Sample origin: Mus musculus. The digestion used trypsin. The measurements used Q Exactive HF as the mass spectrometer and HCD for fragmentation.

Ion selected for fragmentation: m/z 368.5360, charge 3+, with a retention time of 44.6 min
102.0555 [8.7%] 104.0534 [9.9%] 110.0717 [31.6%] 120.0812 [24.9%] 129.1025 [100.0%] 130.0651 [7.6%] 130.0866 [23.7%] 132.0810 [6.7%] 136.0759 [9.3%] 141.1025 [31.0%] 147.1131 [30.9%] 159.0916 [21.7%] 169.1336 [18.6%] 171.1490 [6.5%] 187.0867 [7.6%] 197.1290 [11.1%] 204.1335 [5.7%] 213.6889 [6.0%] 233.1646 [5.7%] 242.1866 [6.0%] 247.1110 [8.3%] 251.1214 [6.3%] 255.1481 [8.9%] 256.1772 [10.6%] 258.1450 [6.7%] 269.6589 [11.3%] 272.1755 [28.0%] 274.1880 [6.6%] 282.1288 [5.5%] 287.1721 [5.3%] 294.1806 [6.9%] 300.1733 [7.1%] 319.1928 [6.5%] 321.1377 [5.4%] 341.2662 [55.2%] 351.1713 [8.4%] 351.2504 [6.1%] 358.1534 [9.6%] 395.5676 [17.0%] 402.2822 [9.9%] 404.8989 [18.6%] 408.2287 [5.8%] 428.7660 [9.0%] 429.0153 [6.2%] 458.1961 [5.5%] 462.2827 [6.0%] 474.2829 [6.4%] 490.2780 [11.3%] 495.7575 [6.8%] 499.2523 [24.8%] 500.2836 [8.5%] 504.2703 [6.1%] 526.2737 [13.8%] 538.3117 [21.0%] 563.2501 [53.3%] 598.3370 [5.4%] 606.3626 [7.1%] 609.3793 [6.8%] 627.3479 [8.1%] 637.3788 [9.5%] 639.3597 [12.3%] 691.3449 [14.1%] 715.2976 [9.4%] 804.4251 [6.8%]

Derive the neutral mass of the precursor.
Applying (m/z − 1.00728) × 3 yields 1102.586 Da.

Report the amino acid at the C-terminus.
That is lysine (K).

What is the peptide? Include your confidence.
LWLKPDM[+15.9949]GK (secure)

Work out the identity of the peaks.
129.1025 = y1-H2O; 563.2501 = y5; 147.1131 = y1; 272.1755 = a2; 499.2523 = y5-CH4SO; 130.0866 = y1-NH3; 159.0916 = W immonium; 691.3449 = y6; 104.0534 = M immonium; 351.1713 = y3; 627.3479 = y6-CH4SO; 300.1733 = b2; 804.4251 = y7; 495.7575 = y8²⁺; 204.1335 = y2; 282.1288 = y5²⁺; 287.1721 = y3-CH4SO

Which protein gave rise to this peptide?
Rabphilin-3A (Rph3a, P47708), residues 579 to 587.